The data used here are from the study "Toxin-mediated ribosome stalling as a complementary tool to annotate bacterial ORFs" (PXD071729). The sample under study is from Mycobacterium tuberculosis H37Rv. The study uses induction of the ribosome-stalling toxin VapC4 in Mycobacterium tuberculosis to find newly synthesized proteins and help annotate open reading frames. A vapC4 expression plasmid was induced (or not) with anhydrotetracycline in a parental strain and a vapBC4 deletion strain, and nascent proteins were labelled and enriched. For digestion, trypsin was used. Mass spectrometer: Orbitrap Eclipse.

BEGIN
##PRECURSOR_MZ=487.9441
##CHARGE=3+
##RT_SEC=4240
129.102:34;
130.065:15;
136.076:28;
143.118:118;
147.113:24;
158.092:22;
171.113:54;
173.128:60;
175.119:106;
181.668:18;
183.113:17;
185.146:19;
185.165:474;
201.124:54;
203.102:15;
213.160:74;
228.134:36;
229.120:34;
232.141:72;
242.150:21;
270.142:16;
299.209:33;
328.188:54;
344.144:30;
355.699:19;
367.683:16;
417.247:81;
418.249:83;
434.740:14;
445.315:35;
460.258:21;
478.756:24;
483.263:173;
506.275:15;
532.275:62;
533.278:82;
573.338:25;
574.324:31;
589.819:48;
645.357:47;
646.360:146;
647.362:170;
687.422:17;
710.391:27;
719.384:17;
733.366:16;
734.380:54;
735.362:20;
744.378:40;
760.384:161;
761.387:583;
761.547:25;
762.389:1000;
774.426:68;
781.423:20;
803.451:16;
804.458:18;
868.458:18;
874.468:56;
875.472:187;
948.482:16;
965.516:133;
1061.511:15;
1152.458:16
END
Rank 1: AVIGGVPSAHIIDGR [almost certain]
PTMs: none; Calculated mass: 1460.8100 Da; Precursor error: +0.3 ppm; Matched intensity: 21%; Bonds covered: 10 of 14; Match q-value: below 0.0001; Precursor neutral mass: 1460.810 Da
Fragment annotation:
143.118,a2
158.092,y1-NH3
171.113,b2
175.119,y1
228.134,int(IGG)
232.141,y2
355.699,y6^2+
434.740,y8^2+
460.258,y4
483.263,y9^2+
506.275,int(PSAHI)
573.338,y5
589.819,y12^2+
646.360,y13^2+
710.391,y6
781.423,y7
868.458,y8
948.482,y9-NH3
965.516,y9
Further peaks fit a co-eluting peptide: VIDIDLER (2+), giving b2 213.160, b3 328.188, y3 417.247, y4 532.275, y5 645.357, y6 760.384